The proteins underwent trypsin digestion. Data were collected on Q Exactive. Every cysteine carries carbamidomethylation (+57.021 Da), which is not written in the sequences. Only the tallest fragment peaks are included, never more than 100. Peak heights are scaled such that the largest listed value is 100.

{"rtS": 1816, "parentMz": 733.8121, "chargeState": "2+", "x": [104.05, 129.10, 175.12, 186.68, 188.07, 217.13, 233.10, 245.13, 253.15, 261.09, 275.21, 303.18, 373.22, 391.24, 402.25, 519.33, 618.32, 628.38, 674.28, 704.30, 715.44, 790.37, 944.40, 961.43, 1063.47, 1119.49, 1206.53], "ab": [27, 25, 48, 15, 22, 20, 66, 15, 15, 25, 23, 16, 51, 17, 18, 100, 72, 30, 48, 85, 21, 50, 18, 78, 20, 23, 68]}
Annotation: 175.12: y1 +R, 303.18: y2 +Q, 402.25: y3 +V, 618.32: y5 +SE, 790.37: y7 +GD, 961.43: y9 +GN, 1119.49: y11 +GT, 1206.53: y12 +S, 261.09: b2 +ME, 944.40: y9-NH3, 233.10: a2, 104.05: immonium M
Sequence: MESGTGNGDSEVQR
How sure: high
Mods: none
Elemental formula: C55H91N19O26S
Precursor error: -0.5 ppm
Bond coverage: 8 of 13